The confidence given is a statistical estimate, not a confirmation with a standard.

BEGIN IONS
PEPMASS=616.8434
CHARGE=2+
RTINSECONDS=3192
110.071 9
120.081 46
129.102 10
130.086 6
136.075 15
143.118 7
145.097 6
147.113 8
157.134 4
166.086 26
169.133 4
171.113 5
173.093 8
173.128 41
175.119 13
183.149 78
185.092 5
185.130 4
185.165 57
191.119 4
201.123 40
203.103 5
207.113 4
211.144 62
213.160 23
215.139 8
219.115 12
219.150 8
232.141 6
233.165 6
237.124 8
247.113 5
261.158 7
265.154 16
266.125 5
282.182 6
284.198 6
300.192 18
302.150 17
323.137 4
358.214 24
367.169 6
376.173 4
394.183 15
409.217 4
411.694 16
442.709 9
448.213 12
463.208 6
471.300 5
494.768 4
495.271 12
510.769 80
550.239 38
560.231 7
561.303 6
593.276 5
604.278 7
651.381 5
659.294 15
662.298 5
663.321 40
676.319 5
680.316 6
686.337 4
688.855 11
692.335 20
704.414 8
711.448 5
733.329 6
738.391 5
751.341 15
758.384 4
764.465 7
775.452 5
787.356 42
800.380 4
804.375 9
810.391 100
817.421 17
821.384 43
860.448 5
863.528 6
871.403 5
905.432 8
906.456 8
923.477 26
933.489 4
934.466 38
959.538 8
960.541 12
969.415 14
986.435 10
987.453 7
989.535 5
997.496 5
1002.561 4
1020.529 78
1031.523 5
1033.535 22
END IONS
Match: VIPLFISQC[+57.0215]R
Match confidence: 99%
Calculated mass: 1231.6747 Da
Mass error: -2.0 ppm
Matched intensity: 35%
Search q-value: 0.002
Order not shown by the fragments: V1-I2, Q8-C9
Interpreted peaks: 120.081 -> imm(F), 175.119 -> y1, 185.165 -> a2, 213.160 -> b2, 358.214 -> int PLF, 463.208 -> y3, 471.300 -> int IPLF, 510.769 -> y8 2+, 550.239 -> y4, 663.321 -> y5, 810.391 -> y6, 906.456 -> y7-NH3, 923.477 -> y7, 1020.529 -> y8

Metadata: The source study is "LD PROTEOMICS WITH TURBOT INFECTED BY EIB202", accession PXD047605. The origin of the sample is Scophthalmus maximus. Conditions of this sample: material: liver lipid droplets; time: 48 hours post-injection; treatment: PBS injection (control). The enzyme used for digestion was trypsin. The mass spectrometer used was Q Exactive HF, with HCD as the fragmentation method.